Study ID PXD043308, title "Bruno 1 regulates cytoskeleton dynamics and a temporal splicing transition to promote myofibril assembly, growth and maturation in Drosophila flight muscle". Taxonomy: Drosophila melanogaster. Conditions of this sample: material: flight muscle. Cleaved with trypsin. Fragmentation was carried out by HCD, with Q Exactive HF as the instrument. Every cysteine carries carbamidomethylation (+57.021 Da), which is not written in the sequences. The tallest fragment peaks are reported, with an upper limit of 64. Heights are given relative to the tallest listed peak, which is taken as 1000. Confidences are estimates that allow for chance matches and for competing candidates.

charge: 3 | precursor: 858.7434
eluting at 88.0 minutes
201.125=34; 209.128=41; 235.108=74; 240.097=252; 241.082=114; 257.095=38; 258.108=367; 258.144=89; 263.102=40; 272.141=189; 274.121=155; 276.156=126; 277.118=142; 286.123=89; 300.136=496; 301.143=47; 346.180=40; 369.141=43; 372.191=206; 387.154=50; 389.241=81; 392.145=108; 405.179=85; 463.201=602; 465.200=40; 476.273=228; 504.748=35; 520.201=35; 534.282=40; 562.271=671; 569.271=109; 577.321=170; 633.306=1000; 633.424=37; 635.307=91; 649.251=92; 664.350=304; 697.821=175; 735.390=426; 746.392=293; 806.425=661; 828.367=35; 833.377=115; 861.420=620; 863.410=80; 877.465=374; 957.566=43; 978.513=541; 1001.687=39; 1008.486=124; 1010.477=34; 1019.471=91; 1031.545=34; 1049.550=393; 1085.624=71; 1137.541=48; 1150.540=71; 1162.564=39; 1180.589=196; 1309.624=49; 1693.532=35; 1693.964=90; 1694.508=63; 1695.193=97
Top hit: (+26)-LCYVALDFEQEMATAAASTSLEK
Confidence: fairly confident
PTMs: an acetaldehyde adduct on the N-terminus | Monoisotopic mass: 2573.2029 Da | Precursor error: +2.1 ppm | Intensity explained: 79% | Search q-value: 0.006 | Precursor neutral mass: 2573.208 Da | Order not shown by the fragments: L1-C2, E9-Q10, E22-K23
Fragment matches: SL internal = 201.13, DF-CO internal = 235.11, EQ-H2O internal = 240.10, EQ internal = 258.11, y(2)-H2O+ = 258.14, DF internal = 263.10, a(2)+ = 272.14, y(2)+ = 276.16, FE internal = 277.12, b(2)+ = 300.14, EQE-H2O internal = 369.14, EQE internal = 387.15, y(3)+ = 389.24, DFE internal = 392.15, FEQ internal = 405.18, b(3)+ = 463.20, y(4)+ = 476.27, b(4)+ = 562.27, y(5)+ = 577.32, b(5)+ = 633.31, y(6)+ = 664.35, y(7)+ = 735.39, b(6)+ = 746.39, y(8)+ = 806.43, b(7)+ = 861.42, y(9)+ = 877.47, y(10)+ = 978.51, b(8)+ = 1008.49, y(11)-H2O+ = 1031.55, y(11)+ = 1049.55, y(12)+ = 1180.59, y(13)+ = 1309.62